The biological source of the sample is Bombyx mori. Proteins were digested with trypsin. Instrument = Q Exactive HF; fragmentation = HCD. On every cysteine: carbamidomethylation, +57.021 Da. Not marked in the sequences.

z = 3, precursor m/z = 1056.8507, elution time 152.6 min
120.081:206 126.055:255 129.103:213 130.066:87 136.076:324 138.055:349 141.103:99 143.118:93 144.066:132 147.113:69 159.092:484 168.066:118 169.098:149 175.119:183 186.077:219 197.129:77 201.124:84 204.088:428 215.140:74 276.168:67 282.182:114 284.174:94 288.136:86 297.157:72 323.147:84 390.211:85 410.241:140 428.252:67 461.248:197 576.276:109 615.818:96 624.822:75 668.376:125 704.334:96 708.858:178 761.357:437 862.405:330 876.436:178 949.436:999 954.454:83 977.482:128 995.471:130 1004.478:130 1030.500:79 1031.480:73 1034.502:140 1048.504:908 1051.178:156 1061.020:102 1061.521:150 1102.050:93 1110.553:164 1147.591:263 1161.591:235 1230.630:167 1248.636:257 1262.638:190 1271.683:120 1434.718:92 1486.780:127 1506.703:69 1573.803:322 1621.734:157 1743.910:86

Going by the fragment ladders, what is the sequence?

The precursor has m/z 1056.8507 and charge 3+, which gives a neutral mass of 3167.530 Da.

y ions read from the C-terminal end; the starting point is water plus a proton (19.018):
y1 175.119: +156.101 = R
y2 276.168: +101.049 = T
y3 390.211: +114.043 = N
y4 461.248: +71.037 = A
y5 576.276: +115.028 = D
y6 704.334: +128.058 = Q
y7 761.357: +57.023 = G
y8 862.405: +101.048 = T
y9 949.436: +87.031 = S
y10 1048.504: +99.068 = V
y11 1161.591: +113.087 = L/I
y12 1262.638: +101.047 = T
y14 1506.703: +244.065 = a gap (could be D + E, in either order)
y15 1621.734: +115.031 = D
Last y ion to whole peptide (MH+): 1546.80 = unidentified residues

b series from the N-terminal end, starting value H+ (1.007):
b? 323.147: +322.140 = unidentified residues
b? 876.436: +553.289 = unidentified residues
b? 977.482: +101.046 = T
b? 1034.502: +57.020 = G
b? 1147.591: +113.089 = L/I
b? 1248.636: +101.045 = T
b? 1434.718: +186.082 = W

Given the precursor mass, the b ion at 1434.718 and the y ion at 1621.734 break bonds that are 113.09 apart: L/I

The steps fix [322.140][553.289]TGLTWLD[244.065]TLVSTGQDANTR, where a mass stands for residues that they leave open. I and L are not distinguished.

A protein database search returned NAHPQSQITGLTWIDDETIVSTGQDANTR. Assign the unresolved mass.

- NAH: calculated 322.139, observed 322.140
- PQSQI: calculated 553.286, observed 553.289
- DE: calculated 244.070, observed 244.065
Whole peptide: calculated 3167.512 Da, measured 3167.530.

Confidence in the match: very strong
Fragment matches:
949.436,y9+
1048.504,y10+
159.092,W immonium
761.357,y7+
862.405,y8+
1147.591,b11+
1248.636,b12+
1161.591,y11+
461.248,y4+
1262.638,y12+
175.119,y1+
876.436,b8+
708.858,b13-H2O++
1230.630,b12-H2O+
1110.553,b20++
1621.734,y15+
1051.178,precursor-NH3+++
1061.521,b19++ 13C
1034.502,b10+
995.471,b18-H2O++
1004.478,b18++
977.482,b9+
576.276,y5+
1061.020,b19++
615.818,b12-H2O++
704.334,y6+
1102.050,b20-NH3++
1434.718,b13+
288.136,internal TW
390.211,y3+
323.147,b3+
1030.500,y10-H2O+
197.129,internal IT-H2O
624.822,b12++
215.140,internal IT
1031.480,y10-NH3+
1506.703,y14+
276.168,y2+
Another precursor seems to contribute: ISVAGISSQNVNYIAEAIHK (2+, m/z 1057.57): y1+ 147.113, b2+ 201.124, y2+ 284.174, b5+ 428.252, y6+ 668.376, y11+ 1271.683, y14+ 1573.803, y16+ 1743.910